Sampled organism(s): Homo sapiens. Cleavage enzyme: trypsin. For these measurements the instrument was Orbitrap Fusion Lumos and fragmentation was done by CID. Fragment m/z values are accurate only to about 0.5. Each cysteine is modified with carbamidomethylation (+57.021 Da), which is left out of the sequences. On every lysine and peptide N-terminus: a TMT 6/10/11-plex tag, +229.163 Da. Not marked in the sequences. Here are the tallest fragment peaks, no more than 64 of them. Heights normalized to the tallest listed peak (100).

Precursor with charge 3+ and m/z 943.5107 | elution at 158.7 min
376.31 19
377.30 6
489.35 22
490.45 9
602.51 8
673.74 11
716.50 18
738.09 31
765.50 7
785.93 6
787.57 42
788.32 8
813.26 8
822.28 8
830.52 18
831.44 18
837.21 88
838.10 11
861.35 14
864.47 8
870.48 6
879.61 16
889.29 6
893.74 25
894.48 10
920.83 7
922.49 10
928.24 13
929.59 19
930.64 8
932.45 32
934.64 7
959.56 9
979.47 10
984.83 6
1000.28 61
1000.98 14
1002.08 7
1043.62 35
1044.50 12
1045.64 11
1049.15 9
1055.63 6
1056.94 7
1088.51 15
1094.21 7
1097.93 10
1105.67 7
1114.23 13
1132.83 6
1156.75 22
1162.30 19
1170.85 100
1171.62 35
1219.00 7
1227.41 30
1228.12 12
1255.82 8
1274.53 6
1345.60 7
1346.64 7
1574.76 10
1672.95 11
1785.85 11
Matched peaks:
ion	m/z
y1 +K	376.31
y2 +L	489.35
y3 +I	602.51
y4 +N	716.50
y5 +N	830.52
y6 +V	929.59
y7 +N	1043.62
y8 +I	1156.75
y9 +V	1255.82
b7	959.56
b8 +E	1088.51
b9 +W	1274.53
b10 +A	1345.60
b10^2+	673.74
b11^2+ +E	738.09
b12^2+ +V	787.57
b13 +V	1672.95
b13^2+	837.21
b14 +I	1785.85
b14^2+	893.74
b16^2+ +NV	1000.28
b17^2+ +N	1056.94
b18^2+ +N	1114.23
b19^2+ +I	1170.85
b20^2+ +L	1227.41
y1 isotope	377.30
y2 isotope	490.45
y6 isotope	930.64
y7 isotope	1044.50
b10 isotope	1346.64
Likeliest peptide: DAPMDSIEWAEVVINVNNILK (prob. 0.99)
Molecular formula: C121[13C]8H208N28[15N]2O38S | Monoisotopic mass: 2827.5196 Da | Precursor mass error: -3.3 ppm | Backbone bonds with an ion: 14 of 20 | Protein match: Nuclear pore complex protein Nup133 (NUP133, Q8WUM0) | Protein positions: 713-733 | Organism: Homo sapiens | Neutral mass: 2827.510 Da | Order not fixed by the main ion series: D1-I7